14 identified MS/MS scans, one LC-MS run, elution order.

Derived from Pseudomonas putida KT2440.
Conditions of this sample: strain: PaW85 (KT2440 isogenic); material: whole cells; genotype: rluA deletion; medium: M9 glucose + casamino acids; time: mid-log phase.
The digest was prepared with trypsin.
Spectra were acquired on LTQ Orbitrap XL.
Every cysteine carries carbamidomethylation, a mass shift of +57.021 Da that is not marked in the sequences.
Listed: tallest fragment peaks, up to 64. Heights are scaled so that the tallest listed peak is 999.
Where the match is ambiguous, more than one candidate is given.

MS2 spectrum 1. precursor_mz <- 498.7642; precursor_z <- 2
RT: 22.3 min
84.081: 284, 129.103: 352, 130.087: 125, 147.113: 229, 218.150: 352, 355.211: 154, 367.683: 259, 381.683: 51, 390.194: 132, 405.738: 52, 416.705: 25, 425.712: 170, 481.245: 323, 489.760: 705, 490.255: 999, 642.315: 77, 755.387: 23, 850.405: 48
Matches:
1. QLERDHAK (prob. 0.99)
Monoisotopic mass: 995.5148 Da | Precursor mass error: -1.0 ppm | Bonds covered: 4 of 7 | Taxon: Pseudomonas putida
Ion assignments: 84.081 imm. K-NH3 | 129.103 y1-H2O+ | 130.087 y1-NH3+ | 147.113 y1+ | 218.150 y2+ | 355.211 y3+ | 381.683 b6-NH3++ | 390.194 b6++ | 416.705 b7-H2O++ | 425.712 b7++ | 489.760 parent-H2O++ | 490.255 parent-NH3++ | 642.315 b5+ | 755.387 y6+

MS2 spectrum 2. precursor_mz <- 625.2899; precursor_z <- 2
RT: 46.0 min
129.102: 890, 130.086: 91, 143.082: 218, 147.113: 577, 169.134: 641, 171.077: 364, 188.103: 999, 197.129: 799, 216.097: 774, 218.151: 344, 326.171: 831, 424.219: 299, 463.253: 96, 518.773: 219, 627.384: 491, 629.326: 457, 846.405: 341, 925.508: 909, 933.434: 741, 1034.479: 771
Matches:
1. NTTSSTAYNYK (prob. 0.99)
Monoisotopic mass: 1248.5622 Da | Precursor mass error: +2.4 ppm | Bonds covered: 5 of 10 | Taxon: Pseudomonas putida
Ion assignments: 129.102 y1-H2O+ | 130.086 y1-NH3+ | 147.113 y1+ | 188.103 a2+ | 216.097 b2+ | 424.219 y3+ | 846.405 y7+ | 933.434 y8+ | 1034.479 y9+

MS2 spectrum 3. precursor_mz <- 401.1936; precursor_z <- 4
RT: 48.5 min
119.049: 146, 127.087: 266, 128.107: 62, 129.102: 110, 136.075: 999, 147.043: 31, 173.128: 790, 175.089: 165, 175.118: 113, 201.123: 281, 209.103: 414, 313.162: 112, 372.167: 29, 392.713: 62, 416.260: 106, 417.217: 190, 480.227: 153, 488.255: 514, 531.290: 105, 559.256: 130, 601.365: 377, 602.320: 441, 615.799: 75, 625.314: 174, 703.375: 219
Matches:
1. YAHLGTGNYHAGNAR (prob. 0.99)
Monoisotopic mass: 1600.7495 Da | Precursor mass error: -2.6 ppm | Bonds covered: 7 of 14 | Taxon: Pseudomonas putida
Ion assignments: 136.075 imm. Y | 175.118 y1+ | 209.103 AH internal | 313.162 y6++ | 372.167 b3+ | 417.217 y4+ | 480.227 y9++ | 488.255 y5+ | 559.256 y11++ | 615.799 y12++ | 625.314 y6+

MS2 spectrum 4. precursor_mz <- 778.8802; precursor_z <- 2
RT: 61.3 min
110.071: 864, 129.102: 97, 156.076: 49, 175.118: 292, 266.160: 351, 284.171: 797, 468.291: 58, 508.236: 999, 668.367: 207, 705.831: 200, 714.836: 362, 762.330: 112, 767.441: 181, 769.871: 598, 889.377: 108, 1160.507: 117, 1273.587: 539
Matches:
1. AGSDDTDKVAEAIHK (prob. 0.90)
Monoisotopic mass: 1555.7478 Da | Precursor mass error: -1.3 ppm | Bonds covered: 6 of 14 | Taxon: Pseudomonas putida
Ion assignments: 110.071 imm. H | 129.102 y1-H2O+ | 266.160 y2-H2O+ | 284.171 y2+ | 468.291 y4+ | 668.367 y6+ | 705.831 b14++ | 767.441 y7+ | 769.871 parent-H2O++ | 889.377 b9+ | 1160.507 b12+ | 1273.587 b13+

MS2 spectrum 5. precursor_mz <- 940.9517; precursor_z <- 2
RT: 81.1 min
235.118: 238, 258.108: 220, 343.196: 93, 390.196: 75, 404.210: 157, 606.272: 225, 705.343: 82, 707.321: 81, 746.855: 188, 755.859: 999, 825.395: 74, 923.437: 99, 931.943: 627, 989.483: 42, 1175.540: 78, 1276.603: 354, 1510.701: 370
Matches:
1. EAGLPHTDAGQVVTDNEK (prob. 0.99)
Monoisotopic mass: 1879.8912 Da | Precursor mass error: -1.2 ppm | Bonds covered: 9 of 17 | Taxon: Pseudomonas putida
Ion assignments: 235.118 PH internal | 258.108 b3+ | 390.196 y3+ | 606.272 y5+ | 705.343 y6+ | 707.321 y13++ | 746.855 y14-H2O++ | 755.859 y14++ | 931.943 parent-H2O++ | 989.483 y9+ | 1175.540 y11+ | 1276.603 y12+ | 1510.701 y14+

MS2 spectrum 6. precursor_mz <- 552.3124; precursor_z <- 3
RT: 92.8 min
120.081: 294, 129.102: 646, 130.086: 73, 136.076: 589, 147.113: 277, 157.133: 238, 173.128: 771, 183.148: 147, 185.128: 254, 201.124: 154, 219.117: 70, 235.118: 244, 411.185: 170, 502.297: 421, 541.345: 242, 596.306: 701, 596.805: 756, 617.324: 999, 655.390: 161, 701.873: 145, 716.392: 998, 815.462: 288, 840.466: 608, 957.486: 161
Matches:
1. LRSALNGQVVDGGAGLK (prob. 0.90)
Monoisotopic mass: 1653.9162 Da | Precursor mass error: -0.5 ppm | Bonds covered: 7 of 16 | Taxon: Pseudomonas putida
Ion assignments: 129.102 y1-H2O+ | 130.086 y1-NH3+ | 147.113 y1+ | 157.133 AL-CO internal | 185.128 AL internal | 502.297 y6+ | 541.345 b5+ | 617.324 y7+ | 655.390 b6+ | 716.392 y8+ | 815.462 y9+ | 840.466 b8+

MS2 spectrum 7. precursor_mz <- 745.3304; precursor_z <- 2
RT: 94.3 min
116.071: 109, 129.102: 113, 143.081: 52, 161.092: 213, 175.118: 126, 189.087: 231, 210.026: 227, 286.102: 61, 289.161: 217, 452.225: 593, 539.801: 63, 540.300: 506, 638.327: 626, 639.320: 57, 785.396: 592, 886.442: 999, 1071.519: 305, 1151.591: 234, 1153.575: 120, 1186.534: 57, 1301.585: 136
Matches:
1. STDDGQTFSVYNR (prob. 0.99)
Monoisotopic mass: 1488.6481 Da | Precursor mass error: -1.2 ppm | Bonds covered: 9 of 12 | Taxon: Pseudomonas putida
Ion assignments: 161.092 a2+ | 175.118 y1+ | 189.087 b2+ | 286.102 b3-H2O+ | 289.161 y2+ | 452.225 y3+ | 638.327 y5+ | 785.396 y6+ | 886.442 y7+ | 1071.519 y9+ | 1186.534 y10+ | 1301.585 y11+

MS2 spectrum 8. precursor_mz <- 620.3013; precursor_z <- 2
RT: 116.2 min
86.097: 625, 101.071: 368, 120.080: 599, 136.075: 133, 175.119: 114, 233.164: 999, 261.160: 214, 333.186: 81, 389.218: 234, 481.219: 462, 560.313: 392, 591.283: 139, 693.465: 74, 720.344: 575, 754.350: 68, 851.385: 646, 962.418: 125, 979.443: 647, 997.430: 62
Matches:
1. FIQMCGGLSAR (prob. 0.99)
Monoisotopic mass: 1238.5900 Da | Precursor mass error: -1.6 ppm | Bonds covered: 6 of 10 | Taxon: Pseudomonas putida
Ion assignments: 86.097 imm. L/I | 101.071 imm. Q | 120.080 imm. F | 175.119 y1+ | 233.164 a2+ | 261.160 b2+ | 333.186 y3+ | 389.218 b3+ | 481.219 y9-H2O++ | 560.313 y6+ | 720.344 y7+ | 851.385 y8+ | 962.418 y9-NH3+ | 979.443 y9+
Probably mixed in: KQPLIIVAGADYGQGSSR [z=3] - 591.283 y6+ | 693.465 b6+ | 754.350 y7+ | 997.430 y10+

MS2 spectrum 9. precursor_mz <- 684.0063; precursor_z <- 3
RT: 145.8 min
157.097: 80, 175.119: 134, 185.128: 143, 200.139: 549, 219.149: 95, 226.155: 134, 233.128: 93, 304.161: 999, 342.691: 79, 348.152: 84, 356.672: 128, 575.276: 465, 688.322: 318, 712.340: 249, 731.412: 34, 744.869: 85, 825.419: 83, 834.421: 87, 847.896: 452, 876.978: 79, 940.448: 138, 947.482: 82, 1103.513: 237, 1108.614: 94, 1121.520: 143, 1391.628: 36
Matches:
1. GVAKPYSMLYDLHGVDER (prob. 0.99)
Monoisotopic mass: 2048.9990 Da | Precursor mass error: -0.9 ppm | Bonds covered: 10 of 17 | Taxon: Pseudomonas putida
Ion assignments: 157.097 b2+ | 175.119 y1+ | 200.139 a3+ | 226.155 KP internal | 304.161 y2+ | 348.152 PYS internal | 356.672 y6++ | 575.276 y5+ | 712.340 y6+ | 825.419 y7+ | 834.421 b8+ | 847.896 y14++ | 940.448 y8+ | 1103.513 y9+

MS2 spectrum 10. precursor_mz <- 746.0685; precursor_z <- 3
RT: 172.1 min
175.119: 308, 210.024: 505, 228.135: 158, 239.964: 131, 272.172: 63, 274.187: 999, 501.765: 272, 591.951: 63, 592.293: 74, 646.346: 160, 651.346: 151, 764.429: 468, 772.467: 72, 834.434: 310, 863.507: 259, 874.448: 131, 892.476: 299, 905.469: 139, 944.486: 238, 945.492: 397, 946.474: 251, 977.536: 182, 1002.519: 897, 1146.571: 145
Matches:
1. TDHALLLVNLGSPASTSVADVR (prob. 0.99)
Monoisotopic mass: 2235.1859 Da | Precursor mass error: -1.0 ppm | Bonds covered: 11 of 21 | Taxon: Pseudomonas putida
Ion assignments: 175.119 y1+ | 228.135 NL internal | 274.187 y2+ | 501.765 y10++ | 646.346 y6+ | 651.346 b6+ | 764.429 b7+ | 834.434 y8+ | 863.507 b8+ | 905.469 y9+ | 977.536 b9+ | 1002.519 y10+ | 1146.571 y12+

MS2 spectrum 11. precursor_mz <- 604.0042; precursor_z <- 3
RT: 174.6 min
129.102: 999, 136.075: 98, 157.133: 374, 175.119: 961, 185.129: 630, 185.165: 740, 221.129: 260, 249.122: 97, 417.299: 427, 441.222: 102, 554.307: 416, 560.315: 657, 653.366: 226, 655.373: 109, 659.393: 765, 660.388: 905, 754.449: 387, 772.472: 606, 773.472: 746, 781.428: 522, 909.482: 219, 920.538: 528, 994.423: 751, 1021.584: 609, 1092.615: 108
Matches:
1. KQAVIDVFQQVLHER (prob. 0.99)
Monoisotopic mass: 1808.9897 Da | Precursor mass error: +0.6 ppm | Bonds covered: 8 of 14 | Taxon: Pseudomonas putida
Ion assignments: 175.119 y1+ | 441.222 y3+ | 554.307 y4+ | 653.366 y5+ | 655.373 b6+ | 754.449 b7+ | 781.428 y6+ | 909.482 y7+

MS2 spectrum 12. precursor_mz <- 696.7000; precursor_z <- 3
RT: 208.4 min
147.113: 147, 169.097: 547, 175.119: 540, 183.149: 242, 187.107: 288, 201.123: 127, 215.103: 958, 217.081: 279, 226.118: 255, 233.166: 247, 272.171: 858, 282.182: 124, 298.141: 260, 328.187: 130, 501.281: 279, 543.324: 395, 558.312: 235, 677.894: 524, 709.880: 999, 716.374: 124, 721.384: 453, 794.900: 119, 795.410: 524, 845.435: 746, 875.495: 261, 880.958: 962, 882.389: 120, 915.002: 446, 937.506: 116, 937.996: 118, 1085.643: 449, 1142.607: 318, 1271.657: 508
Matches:
1. VDIATFAVEHDLTDSLTIK (prob. 0.90)
Monoisotopic mass: 2087.0787 Da | Precursor mass error: -0.2 ppm | Bonds covered: 8 of 18 | Taxon: Pseudomonas putida
Ion assignments: 147.113 y1+ | 187.107 a2+ | 215.103 b2+ | 328.187 b3+ | 721.384 y13++ | 794.900 y14++ | 845.435 y15++ | 880.958 y16++ | 937.506 y17++ | 1142.607 y10+ | 1271.657 y11+

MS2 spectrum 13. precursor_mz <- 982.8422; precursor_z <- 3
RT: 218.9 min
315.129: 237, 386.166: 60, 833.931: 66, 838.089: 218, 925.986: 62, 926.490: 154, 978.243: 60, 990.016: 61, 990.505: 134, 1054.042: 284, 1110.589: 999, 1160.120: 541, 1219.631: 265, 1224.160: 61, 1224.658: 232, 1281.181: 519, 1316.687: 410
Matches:
1. DAQANQVLQQAIQRYPDDLNLLYTR (prob. 0.90)
Monoisotopic mass: 2945.4995 Da | Precursor mass error: +1.8 ppm | Bonds covered: 10 of 24 | Taxon: Pseudomonas putida
Ion assignments: 315.129 b3+ | 386.166 b4+ | 833.931 y13++ | 925.986 y15++ | 990.016 y16++ | 1054.042 y17++ | 1110.589 y18++ | 1160.120 y19++ | 1219.631 y10+ | 1224.160 y20++ | 1281.181 y21++ | 1316.687 y22++

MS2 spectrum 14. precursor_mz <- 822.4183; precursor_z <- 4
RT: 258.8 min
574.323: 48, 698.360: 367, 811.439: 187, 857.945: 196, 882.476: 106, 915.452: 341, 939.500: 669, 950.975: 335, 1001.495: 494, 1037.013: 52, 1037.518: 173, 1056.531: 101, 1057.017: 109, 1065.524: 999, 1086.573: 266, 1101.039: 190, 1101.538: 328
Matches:
1. LYHGQVIAGFAGATADAFTLFERFEGQLEK (prob. 0.90)
Monoisotopic mass: 3285.6459 Da | Precursor mass error: -0.5 ppm | Bonds covered: 12 of 29 | Taxon: Pseudomonas putida
Ion assignments: 574.323 y5+ | 698.360 b6+ | 811.439 b7+ | 857.945 y14++ | 882.476 b8+ | 915.452 y15++ | 939.500 b9+ | 950.975 y16++ | 1001.495 y17++ | 1037.013 y18++ | 1056.531 y19-H2O++ | 1057.017 y19-NH3++ | 1065.524 y19++ | 1086.573 b10+ | 1101.039 y20++ | 1101.538 y20++ isotope